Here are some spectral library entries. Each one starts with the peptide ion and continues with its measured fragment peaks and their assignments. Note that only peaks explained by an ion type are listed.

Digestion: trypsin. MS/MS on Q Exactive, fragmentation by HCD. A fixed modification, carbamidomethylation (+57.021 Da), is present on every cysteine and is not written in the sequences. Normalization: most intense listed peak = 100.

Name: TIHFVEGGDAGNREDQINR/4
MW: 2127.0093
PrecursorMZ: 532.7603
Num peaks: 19
101.071 8 immonium Q
102.055 15 immonium E
110.072 39 immonium H
120.081 40 immonium F
175.120 79 y1
187.145 18 a2
352.200 22 b3
499.271 23 b4
522.766 9 y8(2+)
530.309 19 y4
551.275 100 y9(2+)
580.318 8 b5-H2O
586.793 91 y10(2+)
598.335 16 b5
644.313 29 y11(2+)
672.819 7 y12(2+)
701.328 44 y13(2+)
756.847 8 y14-H2O(2+)
765.849 8 y14(2+)
Estimated confidence: near certain, 99%